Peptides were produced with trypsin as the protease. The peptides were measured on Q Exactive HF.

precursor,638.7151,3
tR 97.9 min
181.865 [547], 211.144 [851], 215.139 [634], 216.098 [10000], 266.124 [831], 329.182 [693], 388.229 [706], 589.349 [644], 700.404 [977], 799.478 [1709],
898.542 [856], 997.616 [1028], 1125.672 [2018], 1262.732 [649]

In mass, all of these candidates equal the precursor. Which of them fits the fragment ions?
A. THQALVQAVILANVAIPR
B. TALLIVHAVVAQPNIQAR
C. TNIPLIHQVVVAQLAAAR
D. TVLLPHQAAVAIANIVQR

Which one? C, TNIPLIHQVVVAQLAAAR.

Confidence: 0.99
Matched peaks: 216.098 b2; 1125.672 y11; 799.478 y8; 997.616 y10; 700.404 y7; 898.542 y9; 211.144 IP internal; 266.124 HQ internal; 388.229 y4; 329.182 b3; 1262.732 y12; 589.349 PLIHQ internal